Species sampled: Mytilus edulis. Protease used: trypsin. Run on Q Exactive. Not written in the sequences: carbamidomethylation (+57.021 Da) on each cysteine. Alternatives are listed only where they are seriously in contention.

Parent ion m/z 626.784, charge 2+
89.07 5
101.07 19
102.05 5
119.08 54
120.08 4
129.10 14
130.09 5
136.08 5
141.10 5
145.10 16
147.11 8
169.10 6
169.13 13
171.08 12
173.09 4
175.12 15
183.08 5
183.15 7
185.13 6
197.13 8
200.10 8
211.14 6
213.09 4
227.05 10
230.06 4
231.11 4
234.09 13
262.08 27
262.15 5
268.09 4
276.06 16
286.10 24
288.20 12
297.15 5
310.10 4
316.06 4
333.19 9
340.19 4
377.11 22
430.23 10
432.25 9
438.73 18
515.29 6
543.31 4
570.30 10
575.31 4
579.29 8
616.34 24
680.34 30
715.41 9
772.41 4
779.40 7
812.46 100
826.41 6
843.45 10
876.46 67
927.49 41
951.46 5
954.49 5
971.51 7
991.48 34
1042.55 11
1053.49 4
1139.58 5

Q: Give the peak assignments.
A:
175.12 → y1
262.15 → y2
333.19 → y3
432.25 → y4
579.29 → y5
680.34 → y6
779.40 → y7
876.46 → y8
438.73 → y8++
991.48 → y9
262.08 → b2
377.11 → b3
515.29 → y5-CH4SO
616.34 → y6-CH4SO
715.41 → y7-CH4SO
812.46 → y8-CH4SO
927.49 → y9-CH4SO
234.09 → a2

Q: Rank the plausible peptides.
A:
1) TCDPVTM(ox)VASR [99%]
Probably co-isolated: IPAQATQLGPEK (2+), giving y1 147.11, b2 211.14, y4 430.23, y5 543.31, y7 772.41, y8 843.45, y9 971.51, y10 1042.55